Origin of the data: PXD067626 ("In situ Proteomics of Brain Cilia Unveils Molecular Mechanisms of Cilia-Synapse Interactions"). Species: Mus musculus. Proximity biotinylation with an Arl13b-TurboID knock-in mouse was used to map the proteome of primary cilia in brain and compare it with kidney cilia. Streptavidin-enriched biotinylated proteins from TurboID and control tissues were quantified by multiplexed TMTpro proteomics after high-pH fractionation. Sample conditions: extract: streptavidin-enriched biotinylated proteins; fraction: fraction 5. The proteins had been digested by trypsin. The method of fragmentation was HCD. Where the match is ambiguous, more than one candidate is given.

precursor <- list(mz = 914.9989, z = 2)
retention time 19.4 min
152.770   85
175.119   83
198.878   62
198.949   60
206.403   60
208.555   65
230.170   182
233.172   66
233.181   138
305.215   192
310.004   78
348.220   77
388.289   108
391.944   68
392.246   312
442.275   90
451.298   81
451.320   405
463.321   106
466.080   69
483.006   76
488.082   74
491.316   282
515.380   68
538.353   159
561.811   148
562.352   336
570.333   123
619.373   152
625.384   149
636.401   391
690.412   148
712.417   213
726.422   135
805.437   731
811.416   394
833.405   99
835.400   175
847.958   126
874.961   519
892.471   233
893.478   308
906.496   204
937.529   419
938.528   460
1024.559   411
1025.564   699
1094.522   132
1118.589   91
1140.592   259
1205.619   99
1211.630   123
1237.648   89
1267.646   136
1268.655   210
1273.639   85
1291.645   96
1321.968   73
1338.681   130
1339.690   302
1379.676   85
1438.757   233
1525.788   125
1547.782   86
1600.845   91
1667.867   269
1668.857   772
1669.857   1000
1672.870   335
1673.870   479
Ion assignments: {"451.320": "y1 +K(tmtpro)", "538.353": "y2 +S", "625.384": "y3 +S", "712.417": "y4 +S", "937.529": "y6 +PQ", "1024.559": "y7 +S", "1267.646": "y10 +GAD", "1338.681": "y11 +A", "392.246": "b1 +(tmtpro)-S", "491.316": "b2 +V", "562.352": "b3 +A", "619.373": "b4 +G", "690.412": "b5 +A", "805.437": "b6 +D", "892.471": "b7 +S", "1291.645": "b11", "1273.639": "b11-H2O", "463.321": "a2", "305.215": "cleaved tag", "938.528": "y6 isotope", "1268.655": "y10 isotope"}
Hits:
1. (tmtpro)-SVAGADSPQSSSK(tmtpro) - 0.99
Elemental formula: C64[13C]14H131N17[15N]4O28
Theoretical neutral mass: 1827.9824 Da
Intensity explained: 36%